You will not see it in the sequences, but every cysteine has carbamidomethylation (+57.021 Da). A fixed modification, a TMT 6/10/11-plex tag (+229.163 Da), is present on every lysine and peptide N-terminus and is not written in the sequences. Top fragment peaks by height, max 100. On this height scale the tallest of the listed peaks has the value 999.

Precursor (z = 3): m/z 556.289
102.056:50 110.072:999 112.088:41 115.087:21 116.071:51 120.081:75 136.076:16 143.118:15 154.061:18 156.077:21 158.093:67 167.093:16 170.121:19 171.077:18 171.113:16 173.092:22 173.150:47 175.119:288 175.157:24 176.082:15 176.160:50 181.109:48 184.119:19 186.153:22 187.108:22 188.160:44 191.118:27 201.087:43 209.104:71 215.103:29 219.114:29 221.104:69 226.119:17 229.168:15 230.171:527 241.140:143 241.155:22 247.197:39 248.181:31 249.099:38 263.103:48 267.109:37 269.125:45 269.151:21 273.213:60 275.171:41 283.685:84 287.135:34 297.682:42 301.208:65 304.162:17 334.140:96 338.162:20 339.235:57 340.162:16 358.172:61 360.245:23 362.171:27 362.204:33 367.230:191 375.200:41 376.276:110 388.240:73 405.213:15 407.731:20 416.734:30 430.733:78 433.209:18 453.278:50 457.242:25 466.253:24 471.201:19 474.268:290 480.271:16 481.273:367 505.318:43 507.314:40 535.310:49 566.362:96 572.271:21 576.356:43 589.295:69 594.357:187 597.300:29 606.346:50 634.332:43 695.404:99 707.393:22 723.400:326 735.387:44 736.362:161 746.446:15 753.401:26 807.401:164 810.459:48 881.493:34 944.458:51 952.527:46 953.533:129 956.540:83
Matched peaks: y1 +R 175.119, y2 +E 304.162, y3 +A 375.200, y4 +V 474.268, y5 +D 589.295, y6 +F 736.362, y7 +A 807.401, y8 +H 944.458, b1 +H 367.230, b1^2 184.119, b2 +N 481.273, b2^2 241.140, b3 +L 594.357, b3^2 297.682, b4 +E 723.400, b4^2 362.204, b5^2 +H 430.733, b6^2 +A 466.253, b8^2 +FD 597.300, y1-NH3 158.093, y2-NH3 287.135, y3-NH3 358.172, y4-NH3 457.242, y5-NH3 572.271, a1 339.235, a2 453.278, a3 566.362, a4 695.404, internal VA-CO 143.118, internal VA 171.113, internal AE-CO 173.092, internal HA-CO 181.109, internal DV-CO 187.108, internal AF-CO 191.118, internal AE 201.087, internal HA 209.104, internal DV 215.103, internal AF 219.114, internal EH-H2O 249.099, internal FD 263.103, internal EH 267.109, internal AFD 334.140, internal FDV 362.171, internal AFDV 433.209, internal HAFD 471.201, E immonium 102.056, H immonium 110.072, R-NH3 immonium 112.088, F immonium 120.081, tag ion 230.171
Suggested sequence: HNLEHAFDVAER [99%]
Modified residues: only the fixed ones
Chemical formula: C70[13C]4H112N21[15N]O22
Intensity explained: 73%
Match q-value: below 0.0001
Protein match: Spectrin beta chain, erythrocytic (Sptb, P15508)
Species: Mus musculus
Observed mass: 1665.845 Da
Residues whose order the peaks leave open: none

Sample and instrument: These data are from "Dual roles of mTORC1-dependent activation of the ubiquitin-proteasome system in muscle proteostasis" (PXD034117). The analysed material came from Mus musculus. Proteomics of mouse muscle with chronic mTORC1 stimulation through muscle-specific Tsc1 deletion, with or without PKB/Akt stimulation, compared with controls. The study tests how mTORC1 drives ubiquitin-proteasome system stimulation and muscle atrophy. Conditions of this sample: material: skeletal muscle. Proteins were cut into peptides with trypsin. These spectra were measured on Q Exactive HF.